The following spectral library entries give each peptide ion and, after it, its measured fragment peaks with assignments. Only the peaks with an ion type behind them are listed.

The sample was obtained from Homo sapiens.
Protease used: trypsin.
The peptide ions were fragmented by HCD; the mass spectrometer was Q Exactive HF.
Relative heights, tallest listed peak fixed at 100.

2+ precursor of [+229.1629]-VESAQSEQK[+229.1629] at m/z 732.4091
230.170 100 cleaved tag
301.243 23 a1
329.238 23 b1
376.275 22 y1
430.286 8 a2
458.281 25 b2
487.308 4 y2-NH3
504.334 19 y2
517.318 5 a3
545.313 19 b3
588.355 6 a4
598.340 3 b4-H2O
616.350 14 b4
633.376 12 y3
716.414 6 a5
720.408 16 y4
723.896 3 parent-NH3^2+
744.408 19 b5
831.440 13 b6
848.467 7 y5
919.504 7 y6
932.489 4 a7
942.472 4 b7-H2O
960.483 11 b7
1006.536 12 y7
1088.542 6 b8
1117.567 3 y8-H2O
1135.578 12 y8
Assignment confidence: 0.99

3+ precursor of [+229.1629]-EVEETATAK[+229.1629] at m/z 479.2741
145.097 22 internal TA-CO
155.082 11 internal TA-H2O
173.092 12 internal TA
230.170 55 cleaved tag
301.197 4 y4-H2O^2+
331.218 17 a1
359.213 57 b1
376.276 91 y1
430.286 19 a2
447.313 79 y2
458.281 64 b2
530.350 4 y3-H2O
548.361 53 y3
559.329 18 a3
587.324 100 b3
601.387 10 y4-H2O
619.397 12 y4
688.371 24 a4
716.366 68 b4
789.420 9 a5
799.404 36 b5-H2O
817.414 18 b5
Assignment confidence: 0.99

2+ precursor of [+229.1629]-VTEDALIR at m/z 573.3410
158.092 11 y1-NH3
175.119 56 y1
230.170 100 cleaved tag
271.176 10 y2-NH3
301.243 21 a1
329.238 22 b1
430.286 10 b2
472.324 37 y4
674.355 48 b4
745.393 31 b5
817.442 12 y7
858.476 16 b6
Assignment confidence: 0.99